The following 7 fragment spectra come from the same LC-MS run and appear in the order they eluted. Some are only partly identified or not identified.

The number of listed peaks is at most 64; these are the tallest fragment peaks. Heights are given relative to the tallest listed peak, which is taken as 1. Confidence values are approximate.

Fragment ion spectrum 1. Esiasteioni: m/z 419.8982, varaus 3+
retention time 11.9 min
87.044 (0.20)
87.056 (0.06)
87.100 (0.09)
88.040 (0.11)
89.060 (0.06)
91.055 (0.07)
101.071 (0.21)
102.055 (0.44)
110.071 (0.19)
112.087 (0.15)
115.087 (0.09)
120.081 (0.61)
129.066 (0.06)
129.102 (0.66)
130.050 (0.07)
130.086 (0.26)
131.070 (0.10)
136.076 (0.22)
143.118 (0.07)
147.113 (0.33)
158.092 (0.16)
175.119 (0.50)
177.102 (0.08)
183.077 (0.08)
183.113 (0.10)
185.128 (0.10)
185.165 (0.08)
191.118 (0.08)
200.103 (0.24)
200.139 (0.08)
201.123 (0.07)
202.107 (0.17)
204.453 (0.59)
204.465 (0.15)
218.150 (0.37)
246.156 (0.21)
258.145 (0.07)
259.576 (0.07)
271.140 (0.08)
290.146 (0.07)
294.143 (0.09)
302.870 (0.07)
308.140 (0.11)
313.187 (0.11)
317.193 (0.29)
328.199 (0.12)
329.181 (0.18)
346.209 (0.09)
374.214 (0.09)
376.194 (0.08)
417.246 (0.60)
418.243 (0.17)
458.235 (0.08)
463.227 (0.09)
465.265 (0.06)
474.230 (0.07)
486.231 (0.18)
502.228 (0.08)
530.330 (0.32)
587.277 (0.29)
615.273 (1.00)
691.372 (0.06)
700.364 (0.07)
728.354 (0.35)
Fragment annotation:
101.071,Imm-Q
102.055,Imm-E
112.087,Imm-R-NH3
129.102,y_1-H2O
130.086,y_1-NH3
147.113,y_1
183.077,b_2-H2O
200.139,y_2-H2O
201.123,y_2-NH3
218.150,y_2
271.140,int(AQA)
308.140,b_5²⁺
313.187,int(LAQ)
328.199,y_3-H2O
329.181,y_3-NH3
346.209,y_3
417.246,y_4
458.235,a_4
486.231,b_4
502.228,int(SREE)
530.330,y_5
587.277,a_5
615.273,b_5
700.364,a_6
728.354,b_6
First choice: (+42.01)-ASREEILAQAK
Match confidence: moderate, 80%
Other possibilities: anything else [very weak, 20%]

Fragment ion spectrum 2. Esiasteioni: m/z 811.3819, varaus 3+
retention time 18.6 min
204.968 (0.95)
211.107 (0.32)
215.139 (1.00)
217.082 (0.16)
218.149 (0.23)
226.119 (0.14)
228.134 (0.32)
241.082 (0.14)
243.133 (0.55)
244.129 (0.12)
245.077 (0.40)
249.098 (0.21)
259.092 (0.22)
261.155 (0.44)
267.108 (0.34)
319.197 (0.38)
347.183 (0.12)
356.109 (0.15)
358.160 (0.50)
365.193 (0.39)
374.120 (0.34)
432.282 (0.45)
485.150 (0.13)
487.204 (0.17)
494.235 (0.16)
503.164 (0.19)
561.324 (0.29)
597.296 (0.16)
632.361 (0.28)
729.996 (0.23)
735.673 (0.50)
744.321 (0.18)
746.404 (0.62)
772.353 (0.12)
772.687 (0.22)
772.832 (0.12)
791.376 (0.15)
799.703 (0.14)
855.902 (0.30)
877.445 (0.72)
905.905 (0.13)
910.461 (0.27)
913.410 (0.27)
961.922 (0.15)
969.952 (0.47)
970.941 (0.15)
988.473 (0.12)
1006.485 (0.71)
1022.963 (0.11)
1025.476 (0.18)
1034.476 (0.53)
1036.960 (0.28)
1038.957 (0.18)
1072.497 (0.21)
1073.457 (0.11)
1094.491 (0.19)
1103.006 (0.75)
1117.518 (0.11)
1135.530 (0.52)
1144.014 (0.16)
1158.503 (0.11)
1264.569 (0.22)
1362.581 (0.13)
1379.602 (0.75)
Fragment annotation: none
First choice: none found

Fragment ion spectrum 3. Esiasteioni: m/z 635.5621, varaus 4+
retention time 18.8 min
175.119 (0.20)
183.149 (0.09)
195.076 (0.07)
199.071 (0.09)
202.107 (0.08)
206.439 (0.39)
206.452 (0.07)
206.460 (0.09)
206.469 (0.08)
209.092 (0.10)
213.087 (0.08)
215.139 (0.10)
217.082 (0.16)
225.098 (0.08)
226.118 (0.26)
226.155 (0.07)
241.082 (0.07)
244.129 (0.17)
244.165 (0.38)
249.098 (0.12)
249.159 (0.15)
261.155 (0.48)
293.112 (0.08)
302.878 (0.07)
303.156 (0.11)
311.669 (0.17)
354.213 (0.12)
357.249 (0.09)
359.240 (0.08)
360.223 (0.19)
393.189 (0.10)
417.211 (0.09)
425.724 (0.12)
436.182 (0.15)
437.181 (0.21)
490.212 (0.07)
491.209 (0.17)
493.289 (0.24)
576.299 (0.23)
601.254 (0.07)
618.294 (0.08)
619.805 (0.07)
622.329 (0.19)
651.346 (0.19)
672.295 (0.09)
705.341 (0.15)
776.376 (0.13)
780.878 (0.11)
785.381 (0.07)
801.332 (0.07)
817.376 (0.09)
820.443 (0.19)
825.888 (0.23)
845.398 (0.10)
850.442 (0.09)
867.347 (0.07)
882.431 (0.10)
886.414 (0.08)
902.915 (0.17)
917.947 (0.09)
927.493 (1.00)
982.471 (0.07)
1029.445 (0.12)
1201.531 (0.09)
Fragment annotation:
244.129,y_2-NH3
261.155,y_2
303.156,b_5-NH3²⁺
311.669,b_5²⁺
360.223,y_3
417.211,b_7-NH3²⁺
425.724,b_7²⁺
493.289,b_4
576.299,y_5
622.329,b_5
705.341,y_6
776.376,y_7
780.878,y_14²⁺
817.376,b_14-NH3²⁺
825.888,b_14²⁺
845.398,y_15²⁺
850.442,b_7
882.431,b_15²⁺
902.915,y_16²⁺
917.947,b_16²⁺
982.471,b_17²⁺
First choice: KVQHELDEAEERADIAESQ(+0.98)VNK
Match confidence: very strong, 98%
Other possibilities: none in contention
Precursor mass error: -0.2 ppm
Backbone bonds with an ion: 11 of 21
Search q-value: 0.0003

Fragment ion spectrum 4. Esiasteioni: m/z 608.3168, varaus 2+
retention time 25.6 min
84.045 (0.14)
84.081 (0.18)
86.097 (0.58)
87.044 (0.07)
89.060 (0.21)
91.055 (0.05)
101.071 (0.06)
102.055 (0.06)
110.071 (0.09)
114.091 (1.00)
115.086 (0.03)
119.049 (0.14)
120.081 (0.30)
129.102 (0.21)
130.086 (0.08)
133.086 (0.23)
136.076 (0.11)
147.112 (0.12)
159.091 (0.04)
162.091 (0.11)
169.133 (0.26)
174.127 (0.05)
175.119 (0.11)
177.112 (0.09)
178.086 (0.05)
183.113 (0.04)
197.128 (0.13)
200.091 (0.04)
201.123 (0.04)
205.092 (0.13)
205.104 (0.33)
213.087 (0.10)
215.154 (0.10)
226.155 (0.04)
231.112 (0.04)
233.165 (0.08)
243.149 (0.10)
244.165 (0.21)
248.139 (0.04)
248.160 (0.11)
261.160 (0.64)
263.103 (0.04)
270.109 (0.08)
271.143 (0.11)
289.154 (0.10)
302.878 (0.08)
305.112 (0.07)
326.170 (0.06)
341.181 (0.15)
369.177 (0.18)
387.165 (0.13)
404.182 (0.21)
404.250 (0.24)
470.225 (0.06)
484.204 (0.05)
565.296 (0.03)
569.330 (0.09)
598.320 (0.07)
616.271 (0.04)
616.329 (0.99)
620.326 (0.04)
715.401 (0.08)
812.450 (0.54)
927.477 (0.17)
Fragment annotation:
84.081,Imm-K-NH3
114.091,a_1
120.081,Imm-F
129.102,y_1-H2O
130.086,y_1-NH3
147.112,y_1
169.133,int(PV-CO)
183.113,int(VT-H2O)
197.128,int(PV)
201.123,int(VT)
213.087,int(DP)
248.160,y_2
261.160,a_2
263.103,int(FD)
270.109,int(PDG)
271.143,b_2-H2O
289.154,b_2
369.177,int(VPDG)
404.182,b_3
404.250,y_4
470.225,int(PDGVT)
565.296,int(PVPDGV)
598.320,y_6-H2O
616.329,y_6
715.401,y_7
812.450,y_8
927.477,y_9
First choice: (+42.01)-VFDPVPDGVTK
Match confidence: strong, 85%
Other possibilities: anything else [very weak, 15%]
Precursor mass error: +0.6 ppm
Backbone bonds with an ion: 7 of 10
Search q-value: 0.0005

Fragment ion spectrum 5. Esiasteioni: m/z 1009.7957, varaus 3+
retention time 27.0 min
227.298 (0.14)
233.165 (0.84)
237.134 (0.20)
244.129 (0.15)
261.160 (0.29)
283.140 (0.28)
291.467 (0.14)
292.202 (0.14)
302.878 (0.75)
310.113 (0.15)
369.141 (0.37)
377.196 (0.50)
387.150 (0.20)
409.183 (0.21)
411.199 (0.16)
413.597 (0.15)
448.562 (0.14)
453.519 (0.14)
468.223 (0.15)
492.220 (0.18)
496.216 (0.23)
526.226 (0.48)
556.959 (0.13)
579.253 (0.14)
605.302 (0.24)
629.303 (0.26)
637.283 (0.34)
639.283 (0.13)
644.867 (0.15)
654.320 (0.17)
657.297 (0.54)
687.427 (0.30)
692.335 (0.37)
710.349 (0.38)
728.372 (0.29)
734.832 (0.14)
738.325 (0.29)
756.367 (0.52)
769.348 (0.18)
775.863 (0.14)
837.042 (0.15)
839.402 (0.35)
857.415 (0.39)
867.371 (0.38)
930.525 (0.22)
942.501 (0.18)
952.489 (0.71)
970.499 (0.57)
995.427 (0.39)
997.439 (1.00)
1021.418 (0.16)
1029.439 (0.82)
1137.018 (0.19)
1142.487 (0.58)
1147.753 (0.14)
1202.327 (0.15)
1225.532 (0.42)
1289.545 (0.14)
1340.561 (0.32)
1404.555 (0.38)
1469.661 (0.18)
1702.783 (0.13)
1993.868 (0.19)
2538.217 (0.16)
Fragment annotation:
233.165,a_2
237.134,int(HV)
244.129,int(DK)
261.160,b_2
283.140,int(PGQ)
310.113,int(N(+0.98)GH)
377.196,y_3
409.183,int(N(+0.98)GHV)
411.199,int(PGQQ)
526.226,int(PGQQD)
629.303,a_6
637.283,y_5
639.283,b_6-H2O
654.320,int(PGQQDK)
657.297,b_6
728.372,a_7
738.325,y_6
756.367,b_7
839.402,b_8-H2O
857.415,b_8
867.371,y_7
942.501,a_9
952.489,b_9-H2O
970.499,b_9
995.427,y_8
997.439,y_17-CH4SO²⁺
1029.439,y_17²⁺
1137.018,b_20-NH3²⁺
1142.487,y_9
1225.532,y_10-CH4SO
1289.545,y_10
1340.561,y_11-CH4SO
1404.555,y_11
1993.868,y_17-CH4SO
First choice: FLSN(+0.98)GHVTIPGQQDKDM(+15.99)FQETMEAMR
Match confidence: strong, 90%
Other possibilities: none in contention
Precursor mass error: +2.7 ppm
Backbone bonds with an ion: 13 of 25
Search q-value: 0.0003

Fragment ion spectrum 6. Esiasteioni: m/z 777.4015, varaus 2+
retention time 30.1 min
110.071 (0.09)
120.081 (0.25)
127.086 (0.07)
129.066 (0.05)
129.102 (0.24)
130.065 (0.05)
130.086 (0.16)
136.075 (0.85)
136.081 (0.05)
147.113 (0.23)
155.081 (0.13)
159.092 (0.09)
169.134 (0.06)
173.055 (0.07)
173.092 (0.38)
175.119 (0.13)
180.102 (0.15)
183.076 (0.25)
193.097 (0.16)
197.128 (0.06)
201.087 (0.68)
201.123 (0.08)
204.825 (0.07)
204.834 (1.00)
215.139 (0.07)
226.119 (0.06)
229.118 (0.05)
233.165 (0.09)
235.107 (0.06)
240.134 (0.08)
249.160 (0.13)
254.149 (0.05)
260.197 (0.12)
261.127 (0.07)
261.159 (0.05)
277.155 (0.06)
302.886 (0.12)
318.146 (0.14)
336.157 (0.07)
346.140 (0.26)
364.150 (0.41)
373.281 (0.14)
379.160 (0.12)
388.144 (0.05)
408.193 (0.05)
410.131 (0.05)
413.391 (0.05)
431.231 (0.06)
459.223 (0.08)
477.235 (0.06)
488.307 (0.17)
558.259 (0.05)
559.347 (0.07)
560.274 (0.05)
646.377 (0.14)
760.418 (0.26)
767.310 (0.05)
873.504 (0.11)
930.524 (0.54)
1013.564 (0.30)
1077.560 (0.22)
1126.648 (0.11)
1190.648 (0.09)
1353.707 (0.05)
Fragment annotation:
129.102,y_1-H2O
130.086,y_1-NH3
136.075,Imm-Y
147.113,y_1
173.092,a_2
183.076,b_2-H2O
201.087,b_2
201.123,int(DL-CO)
229.118,int(DL)
235.107,int(AY)
249.160,int(YL-CO)
260.197,y_2
261.127,int(LM(+15.99))
277.155,int(YL)
318.146,int(LM(+15.99)G)
336.157,a_3
346.140,b_3-H2O
364.150,b_3
373.281,y_3
388.144,int(NSAD)
431.231,int(LM(+15.99)GL)
459.223,b_4-H2O
477.235,b_4
488.307,y_4
559.347,y_5
560.274,b_5-CH4SO
646.377,y_6
760.418,y_7
873.504,y_8
930.524,y_9
1013.564,y_10-CH4SO
1077.560,y_10
1126.648,y_11-CH4SO
1190.648,y_11
1353.707,y_12
First choice: (+42.01)-SAYLM(+15.99)GLNSADLLK
Match confidence: moderate, 75%
Other possibilities: anything else [very weak, 25%]

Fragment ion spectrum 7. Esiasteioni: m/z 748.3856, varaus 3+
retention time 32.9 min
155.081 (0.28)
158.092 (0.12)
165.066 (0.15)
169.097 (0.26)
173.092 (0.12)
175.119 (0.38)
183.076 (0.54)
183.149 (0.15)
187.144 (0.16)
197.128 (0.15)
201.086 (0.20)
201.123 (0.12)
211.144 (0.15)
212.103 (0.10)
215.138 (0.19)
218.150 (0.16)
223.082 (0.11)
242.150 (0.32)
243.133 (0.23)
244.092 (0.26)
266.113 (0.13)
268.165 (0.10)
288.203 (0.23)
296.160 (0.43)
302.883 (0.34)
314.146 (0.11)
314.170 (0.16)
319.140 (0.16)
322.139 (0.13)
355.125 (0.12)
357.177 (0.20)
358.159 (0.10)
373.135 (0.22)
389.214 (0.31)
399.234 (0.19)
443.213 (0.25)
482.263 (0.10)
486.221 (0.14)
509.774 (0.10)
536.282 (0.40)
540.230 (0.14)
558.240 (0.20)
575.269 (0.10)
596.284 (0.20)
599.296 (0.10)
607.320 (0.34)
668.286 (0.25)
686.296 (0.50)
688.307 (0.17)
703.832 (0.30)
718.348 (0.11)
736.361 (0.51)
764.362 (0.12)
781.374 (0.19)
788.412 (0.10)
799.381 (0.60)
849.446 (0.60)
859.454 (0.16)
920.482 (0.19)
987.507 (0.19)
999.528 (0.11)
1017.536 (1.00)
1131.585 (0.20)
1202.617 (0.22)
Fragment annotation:
173.092,a_2
183.076,b_2-H2O
183.149,int(PL-CO)
187.144,int(TL-CO)
197.128,int(TL-H2O)
201.086,b_2
201.123,y_2-NH3
211.144,int(PL)
212.103,int(NP)
215.138,int(TL)
218.150,y_2
242.150,int(QI)
243.133,int(LE)
244.092,int(DQ)
296.160,b_3-H2O
314.170,b_3
319.140,int(FGN)
355.125,int(EDQ-H2O)
357.177,int(DQI)
358.159,int(LED)
373.135,int(EDQ)
389.214,y_4
443.213,b_4
486.221,int(LEDQ)
536.282,y_5
540.230,b_5-H2O
558.240,b_5
607.320,y_6
668.286,b_6-H2O
686.296,b_6
718.348,y_7-H2O
736.361,y_7
781.374,b_7-H2O
799.381,b_7
849.446,y_8
First choice: (+42.01)-GTLEDQIISANPLLEAFGNAK
Match confidence: strong, 90%
Other possibilities: none in contention
Precursor mass error: -5.9 ppm
Backbone bonds with an ion: 12 of 20
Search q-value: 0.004

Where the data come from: Sample source (organism): Mus musculus. Conditions of this sample: genotype: wild type; treatment: IgG control pull-down. Peptides were generated by digestion with trypsin. Instrument used: Q Exactive. Fragmentation used: HCD.